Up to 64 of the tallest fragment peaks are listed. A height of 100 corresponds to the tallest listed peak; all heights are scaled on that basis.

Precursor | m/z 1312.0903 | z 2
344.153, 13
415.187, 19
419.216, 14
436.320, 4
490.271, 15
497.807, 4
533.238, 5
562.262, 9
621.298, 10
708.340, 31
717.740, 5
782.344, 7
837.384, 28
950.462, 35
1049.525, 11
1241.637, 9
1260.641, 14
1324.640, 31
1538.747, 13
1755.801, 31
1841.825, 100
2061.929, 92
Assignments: y5 (490.27), y6 (621.30), y7 (708.34), y8 (837.38), y9 (950.46), y10 (1049.53), y12 (1324.64), y14 (1538.75), y17 (1841.83), y19 (2061.93), b3 (344.15), b4 (415.19), b5 (562.26), b7 (782.34)
Suggested sequence: SQQAFGYSSEDVQM[+15.9949]VIESMASQGK [0.99]
Chemical formula: C109H171N29O42S2
Calculated monoisotopic mass: 2622.1578 Da
Error: +3.1 ppm
Explained intensity: 83%
Cleavages seen: 12 of 23
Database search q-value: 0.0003
Measured neutral mass: 2622.166 Da

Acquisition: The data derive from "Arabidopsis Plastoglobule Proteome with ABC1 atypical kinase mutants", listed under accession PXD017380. The sample was taken from Arabidopsis thaliana. Sample details: strain: Col-0; time: 2.5 weeks growth; medium: soil, 16 hour photoperiod. Peptides were produced with trypsin as the protease. Source instrument: Q Exactive.